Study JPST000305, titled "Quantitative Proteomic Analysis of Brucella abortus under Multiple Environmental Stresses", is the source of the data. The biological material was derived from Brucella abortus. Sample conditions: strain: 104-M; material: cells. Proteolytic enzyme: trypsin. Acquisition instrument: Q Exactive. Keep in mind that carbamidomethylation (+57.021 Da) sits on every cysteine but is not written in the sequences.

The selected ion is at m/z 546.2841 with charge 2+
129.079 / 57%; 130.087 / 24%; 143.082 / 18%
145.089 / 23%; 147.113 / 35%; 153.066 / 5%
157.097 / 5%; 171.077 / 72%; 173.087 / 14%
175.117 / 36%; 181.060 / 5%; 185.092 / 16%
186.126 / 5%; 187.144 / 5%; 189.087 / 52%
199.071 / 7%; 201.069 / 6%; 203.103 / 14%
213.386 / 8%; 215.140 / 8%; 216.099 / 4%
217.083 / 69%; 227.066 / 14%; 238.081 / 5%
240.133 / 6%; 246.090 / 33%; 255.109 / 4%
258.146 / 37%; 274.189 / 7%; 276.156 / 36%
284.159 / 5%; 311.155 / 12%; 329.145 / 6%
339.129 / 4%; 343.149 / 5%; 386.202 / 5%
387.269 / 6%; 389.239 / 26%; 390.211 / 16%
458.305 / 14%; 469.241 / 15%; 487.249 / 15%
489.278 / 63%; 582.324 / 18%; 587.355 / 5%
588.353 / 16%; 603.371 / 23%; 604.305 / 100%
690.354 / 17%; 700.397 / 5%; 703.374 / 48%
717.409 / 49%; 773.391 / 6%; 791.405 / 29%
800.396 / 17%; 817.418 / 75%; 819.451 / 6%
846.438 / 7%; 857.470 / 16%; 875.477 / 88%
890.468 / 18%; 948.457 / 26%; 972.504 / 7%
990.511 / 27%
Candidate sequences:
1. TDGTNLTIEK, probability 99%
PTMs: none
Elemental formula: C45H78N12O19
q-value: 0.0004
Organism: Brucella abortus
Stretches of unproven order: G3-T4, L6-T7
Peaks accounted for:
y1 147.11
y2 276.16
y3 389.24
y5 603.37
y6 717.41
y8 875.48
y9 990.51
b2 217.08
y1-NH3 130.09
y2-H2O 258.15
y6-NH3 700.40
y8-H2O 857.47
y9-H2O 972.50
y9-NH3^2 487.25
b2-H2O 199.07
a2 189.09
int GTNL 386.20